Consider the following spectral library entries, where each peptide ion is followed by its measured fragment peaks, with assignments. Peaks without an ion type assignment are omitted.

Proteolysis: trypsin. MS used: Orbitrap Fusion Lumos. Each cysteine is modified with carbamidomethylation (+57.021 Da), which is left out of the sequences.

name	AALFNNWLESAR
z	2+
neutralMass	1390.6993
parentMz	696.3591
> 989.482 | 100 [y8]
> 1136.551 | 72 [y9]
> 575.316 | 64 [y5]
> 875.438 | 46 [y7]
> 761.396 | 44 [y6]
> 256.166 | 42 [b3]
> 462.233 | 38 [y4]
> 175.119 | 36 [y1]
> 159.092 | 31 [immonium W]
> 333.189 | 27 [y3]
> 157.134 | 26 [internal AL-CO]
> 143.081 | 20 [b2]
> 233.166 | 19 [internal LF-CO]
> 972.453 | 18 [y8-NH3]
> 185.129 | 17 [internal AL]
> 261.160 | 12 [internal LF]
> 262.120 | 11 [internal FN]
> 159.077 | 10 [internal SA]
> 1249.624 | 9 [y10]
Conf.: very high

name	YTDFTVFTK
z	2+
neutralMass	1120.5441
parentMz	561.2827
> 136.076 | 100 [immonium Y]
> 857.442 | 41 [y7]
> 237.124 | 39 [a2]
> 958.490 | 28 [y8]
> 395.230 | 25 [y3]
> 120.081 | 20 [immonium F]
> 129.102 | 20 [y1-H2O]
> 147.113 | 19 [y1]
> 742.414 | 16 [y6]
> 248.160 | 13 [y2]
> 265.119 | 11 [b2]
> 201.124 | 11 [internal TV]
> 595.348 | 10 [y5]
> 364.151 | 8 [internal TDF]
> 130.086 | 7 [y1-NH3]
> 494.300 | 7 [y4]
> 346.141 | 6 [internal TDF-H2O]
> 173.129 | 5 [internal TV-CO]
> 348.194 | 5 [internal FTV]
> 249.125 | 5 [internal FT]
> 362.137 | 4 [b3-H2O]
> 463.219 | 4 [internal DFTV]
> 380.150 | 4 [b3]
> 247.109 | 4 [b2-H2O]
> 940.484 | 4 [y8-H2O]
Conf.: very high

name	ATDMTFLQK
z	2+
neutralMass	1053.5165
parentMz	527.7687
> 882.441 | 100 [y7]
> 145.097 | 85 [a2]
> 129.102 | 84 [y1-H2O]
> 147.113 | 69 [y1]
> 173.092 | 55 [b2]
> 120.081 | 51 [immonium F]
> 636.374 | 47 [y5]
> 130.086 | 35 [y1-NH3]
> 767.414 | 33 [y6]
> 535.328 | 33 [y4]
> 270.110 | 31 [b3-H2O]
> 388.256 | 30 [y3]
> 155.082 | 29 [b2-H2O]
> 258.146 | 29 [y2-NH3]
> 275.172 | 25 [y2]
> 288.121 | 25 [b3]
> 101.071 | 23 [immonium Q]
> 348.121 | 18 [internal TDM]
> 257.161 | 15 [y2-H2O]
> 495.190 | 12 [internal DMTF]
> 865.423 | 12 [y7-NH3]
Conf.: very high

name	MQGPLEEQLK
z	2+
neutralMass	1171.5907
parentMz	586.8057
> 913.504 | 100 [y8]
> 260.198 | 46 [y2]
> 147.113 | 32 [y1]
> 260.107 | 31 [b2]
> 243.080 | 25 [b2-NH3]
> 856.482 | 24 [y7]
> 646.344 | 21 [y5]
> 129.102 | 21 [y1-H2O]
> 1024.534 | 19 [y9-NH3]
> 517.300 | 18 [y4]
> 512.279 | 14 [y9-H2O^2]
> 759.429 | 12 [y6]
> 317.130 | 10 [b3]
> 428.744 | 9 [y7^2]
> 130.087 | 9 [y1-NH3]
> 388.257 | 9 [y3]
> 242.187 | 7 [y2-H2O]
Conf.: very high

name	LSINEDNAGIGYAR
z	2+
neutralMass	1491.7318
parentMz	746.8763
> 1179.544 | 100 [y11]
> 936.453 | 71 [y9]
> 466.243 | 70 [y4]
> 1065.493 | 56 [y10]
> 821.426 | 56 [y8]
> 636.349 | 51 [y6]
> 175.119 | 44 [y1]
> 173.129 | 35 [a2]
> 201.124 | 32 [b2]
> 707.384 | 31 [y7]
> 1066.513 | 26 [b11-H2O]
> 228.135 | 22 [internal GIG]
> 136.075 | 20 [immonium Y]
Conf.: very high

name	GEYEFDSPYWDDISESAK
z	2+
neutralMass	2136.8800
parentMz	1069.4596
> 1310.596 | 100 [y11]
> 293.114 | 82 [internal EY]
> 350.136 | 63 [b3]
> 864.393 | 46 [y8]
> 187.072 | 45 [b2]
> 749.369 | 45 [y7]
> 1050.485 | 43 [y9]
> 1397.621 | 43 [y12]
> 305.182 | 39 [y3]
> 1213.544 | 31 [y10]
> 1512.652 | 29 [y13]
> 265.118 | 25 [internal EY-CO]
> 562.232 | 25 [internal PYWD]
> 1659.718 | 25 [y14]
> 233.128 | 22 [internal PY-CO]
> 479.179 | 21 [b4]
> 261.123 | 20 [internal PY]
Conf.: high